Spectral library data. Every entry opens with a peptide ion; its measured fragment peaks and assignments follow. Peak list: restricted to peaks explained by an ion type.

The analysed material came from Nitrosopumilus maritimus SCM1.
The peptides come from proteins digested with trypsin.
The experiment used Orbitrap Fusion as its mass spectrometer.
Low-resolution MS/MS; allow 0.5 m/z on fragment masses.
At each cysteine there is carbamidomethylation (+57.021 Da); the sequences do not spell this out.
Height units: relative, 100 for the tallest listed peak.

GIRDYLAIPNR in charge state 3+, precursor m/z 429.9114
136.1 9 immonium Y
157.1 6 y1-H2O
175.1 37 y1
193.6 12 y3++
272.2 6 y2-NH3
289.2 9 y2
369.3 11 y3-NH3
386.3 100 y3
387.3 20 y3 M+1
442.3 9 b4
499.3 11 y4
570.4 18 y5
571.4 8 y5 M+1
605.4 13 b5
718.4 12 b6
719.5 6 b6 M+1
789.5 54 b7
790.5 28 b7 M+1
ID confidence: almost certain